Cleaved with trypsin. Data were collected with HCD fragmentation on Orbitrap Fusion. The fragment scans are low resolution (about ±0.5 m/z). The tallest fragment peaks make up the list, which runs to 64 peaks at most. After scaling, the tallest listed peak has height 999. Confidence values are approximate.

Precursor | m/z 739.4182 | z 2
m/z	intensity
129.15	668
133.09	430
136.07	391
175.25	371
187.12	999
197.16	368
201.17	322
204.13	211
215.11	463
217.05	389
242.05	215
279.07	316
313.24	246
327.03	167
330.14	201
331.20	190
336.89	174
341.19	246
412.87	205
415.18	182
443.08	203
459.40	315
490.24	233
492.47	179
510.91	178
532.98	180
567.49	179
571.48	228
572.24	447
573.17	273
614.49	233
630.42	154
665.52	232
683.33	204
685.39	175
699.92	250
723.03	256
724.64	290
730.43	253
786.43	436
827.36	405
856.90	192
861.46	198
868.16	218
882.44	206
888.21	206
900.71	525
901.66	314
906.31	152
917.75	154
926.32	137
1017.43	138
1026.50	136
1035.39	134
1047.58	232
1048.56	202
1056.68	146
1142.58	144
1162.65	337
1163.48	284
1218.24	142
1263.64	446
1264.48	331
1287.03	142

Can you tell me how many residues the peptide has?
13 amino acid residues.

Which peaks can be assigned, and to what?
129.15 [y1-H2O], 187.12 [a2], 197.16 [b2-H2O], 215.11 [b2], 242.05 [y2-H2O], 313.24 [y3-H2O], 459.40 [y4], 572.24 [y5], 685.39 [y6], 730.43 [p-H2O++], 786.43 [y7], 882.44 [y8-H2O], 900.71 [y8], 901.66 [y8 iso1], 906.31 [b8], 1047.58 [y9], 1162.65 [y10], 1163.48 [y10 iso1], 1263.64 [y11], 1264.48 [y11 iso1]

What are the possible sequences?
LTTDFNTILQALK (99%)

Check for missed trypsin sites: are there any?
No site was missed.

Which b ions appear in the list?
b2 and b8.

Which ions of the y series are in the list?
y4, y5, y6, y7, y8, y9, y10 and y11.